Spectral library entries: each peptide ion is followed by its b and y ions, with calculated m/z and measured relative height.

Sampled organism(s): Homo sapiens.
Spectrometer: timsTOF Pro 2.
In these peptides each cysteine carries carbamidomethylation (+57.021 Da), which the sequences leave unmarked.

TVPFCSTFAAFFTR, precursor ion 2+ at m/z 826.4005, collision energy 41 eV
[
201.123(9.7%) = b2
276.167(9.0%) = y2
423.235(34.0%) = y3
445.245(10.3%) = b4
570.303(48.7%) = y4
605.275(12.5%) = b5
641.341(85.1%) = y5
712.378(93.7%) = y6
793.355(3.8%) = b7
859.446(100.0%) = y7
960.494(61.8%) = y8
1011.460(4.0%) = b9
1047.526(85.1%) = y9
1082.498(0.9%) = b10
1207.556(67.1%) = y10
1354.625(15.7%) = y11
1451.678(24.5%) = y12
]

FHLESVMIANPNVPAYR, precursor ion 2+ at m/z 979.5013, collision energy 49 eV
[
285.135(100.0%) = b2
398.219(34.4%) = b3
409.219(10.4%) = y3
506.272(60.0%) = y4
527.261(82.6%) = b4
605.341(37.4%) = y5
614.293(13.5%) = b5
713.362(45.7%) = b6
816.436(36.5%) = y7
844.402(53.0%) = b7
930.479(60.0%) = y8
957.486(22.6%) = b8
1001.516(37.4%) = y9
1028.523(46.9%) = b9
1114.600(31.3%) = y10
1142.566(33.0%) = b10
1245.641(38.7%) = y11
1344.709(29.1%) = y12
1452.730(36.1%) = b13
1560.784(28.7%) = y14
1673.868(41.7%) = y15
]

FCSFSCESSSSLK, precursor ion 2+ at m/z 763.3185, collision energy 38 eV
[
395.138(100.0%) = b3
521.293(50.7%) = y5
608.325(85.0%) = y6
737.368(82.1%) = y7
897.398(34.3%) = y8
984.430(22.1%) = y9
1218.531(19.3%) = y11
]

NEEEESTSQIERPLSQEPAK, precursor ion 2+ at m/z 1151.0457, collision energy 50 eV
[
315.203(54.5%) = y3
373.135(100.0%) = b3
502.178(67.1%) = b4
1025.574(37.8%) = y9
1267.700(52.4%) = y11
]

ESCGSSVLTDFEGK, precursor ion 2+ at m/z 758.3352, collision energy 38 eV
[
333.177(26.0%) = y3
434.134(68.5%) = b4
480.245(35.2%) = y4
595.272(42.5%) = y5
608.198(50.7%) = b6
696.320(100.0%) = y6
809.404(58.9%) = y7
820.351(40.2%) = b8
908.472(62.1%) = y8
995.504(66.2%) = y9
1082.536(41.1%) = y10
1139.558(43.8%) = y11
]